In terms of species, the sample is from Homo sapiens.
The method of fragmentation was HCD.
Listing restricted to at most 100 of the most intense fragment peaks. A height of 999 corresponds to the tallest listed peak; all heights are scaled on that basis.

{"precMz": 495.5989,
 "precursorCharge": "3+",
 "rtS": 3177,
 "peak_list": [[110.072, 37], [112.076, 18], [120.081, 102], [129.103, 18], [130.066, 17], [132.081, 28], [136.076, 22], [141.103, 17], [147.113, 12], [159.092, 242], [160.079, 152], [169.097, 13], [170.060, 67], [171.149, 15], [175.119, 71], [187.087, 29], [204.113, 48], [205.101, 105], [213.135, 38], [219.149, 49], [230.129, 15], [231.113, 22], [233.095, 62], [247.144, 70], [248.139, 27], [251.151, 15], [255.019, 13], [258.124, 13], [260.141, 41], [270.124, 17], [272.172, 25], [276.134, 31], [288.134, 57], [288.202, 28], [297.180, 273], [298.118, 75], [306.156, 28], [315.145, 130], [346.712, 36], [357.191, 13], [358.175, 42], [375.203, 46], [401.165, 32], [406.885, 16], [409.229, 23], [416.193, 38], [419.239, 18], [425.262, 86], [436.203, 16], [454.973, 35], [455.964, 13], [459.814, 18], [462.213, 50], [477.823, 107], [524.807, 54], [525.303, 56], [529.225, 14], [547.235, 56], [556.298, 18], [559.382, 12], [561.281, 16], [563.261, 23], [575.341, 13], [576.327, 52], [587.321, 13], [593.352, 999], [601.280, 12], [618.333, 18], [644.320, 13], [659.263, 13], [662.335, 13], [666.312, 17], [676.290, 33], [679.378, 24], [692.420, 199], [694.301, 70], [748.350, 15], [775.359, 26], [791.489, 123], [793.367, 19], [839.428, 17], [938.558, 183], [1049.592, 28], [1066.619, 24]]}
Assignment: MTWQFVVPAHLR (confidence 99%)
Mods: none
Monoisotopic mass: 1483.7758 Da
Cleavages seen: 9 of 11
Protein: CUB domain-containing protein 1 (CDCP1, Q9H5V8)
Position in protein: 250-261
Order not shown by the fragments: M1-T2, P8-A9
What each peak is:
m/z 175.119: y1 +R
m/z 288.202: y2 +L
m/z 425.262: y3 +H
m/z 213.135: y3(2+)
m/z 593.352: y5 +PA
m/z 297.180: y5(2+)
m/z 692.420: y6 +V
m/z 346.712: y6(2+)
m/z 791.489: y7 +V
m/z 938.558: y8 +F
m/z 1066.619: y9 +Q
m/z 233.095: b2 +MT
m/z 547.235: b4 +WQ
m/z 694.301: b5 +F
m/z 793.367: b6 +V
m/z 576.327: y5-NH3
m/z 1049.592: y9-NH3
m/z 525.303: y9-NH3(2+)
m/z 618.333: y10-NH3(2+)
m/z 401.165: b3-H2O
m/z 529.225: b4-H2O
m/z 676.290: b5-H2O
m/z 775.359: b6-H2O
m/z 205.101: a2
m/z 141.103: internal-PA-CO
m/z 169.097: internal-PA
m/z 219.149: internal-FV-CO
m/z 247.144: internal-FV
m/z 248.139: internal-QF-CO
m/z 251.151: internal-HL
m/z 260.141: internal-TW-CO
m/z 270.124: internal-TW-H2O
m/z 276.134: internal-QF
m/z 288.134: internal-TW
m/z 306.156: internal-PAH
m/z 315.145: internal-WQ
m/z 375.203: internal-QFV
m/z 416.193: internal-TWQ
m/z 419.239: internal-PAHL
m/z 462.213: internal-WQF
m/z 561.281: internal-WQFV
m/z 563.261: internal-TWQF
m/z 110.072: immonium H
m/z 120.081: immonium F
m/z 159.092: immonium W